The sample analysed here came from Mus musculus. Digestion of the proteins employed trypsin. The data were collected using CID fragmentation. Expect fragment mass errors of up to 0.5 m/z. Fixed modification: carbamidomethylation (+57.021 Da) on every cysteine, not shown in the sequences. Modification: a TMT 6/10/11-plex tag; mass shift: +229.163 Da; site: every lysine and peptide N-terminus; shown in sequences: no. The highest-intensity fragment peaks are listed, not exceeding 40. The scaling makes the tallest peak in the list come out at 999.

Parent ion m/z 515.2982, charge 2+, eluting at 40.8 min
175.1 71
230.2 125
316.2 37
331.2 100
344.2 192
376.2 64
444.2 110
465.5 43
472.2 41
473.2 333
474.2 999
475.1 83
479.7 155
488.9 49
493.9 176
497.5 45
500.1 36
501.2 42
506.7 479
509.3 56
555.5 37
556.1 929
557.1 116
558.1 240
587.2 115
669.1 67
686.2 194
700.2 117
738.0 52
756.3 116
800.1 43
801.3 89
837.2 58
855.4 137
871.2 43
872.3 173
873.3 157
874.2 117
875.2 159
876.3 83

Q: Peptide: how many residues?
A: The peptide is 7 residues long.

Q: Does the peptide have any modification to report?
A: No, there is none to report.

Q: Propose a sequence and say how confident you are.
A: NPDLSVR, strong

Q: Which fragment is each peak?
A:
175.1: y1
316.2: a1
344.2: b1
474.2: y4
475.1: y4 13C
506.7: prec-H2O²⁺
556.1: b3
557.1: b3 13C
686.2: y6
756.3: b5
837.2: b6-H2O
855.4: b6

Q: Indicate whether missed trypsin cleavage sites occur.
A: No.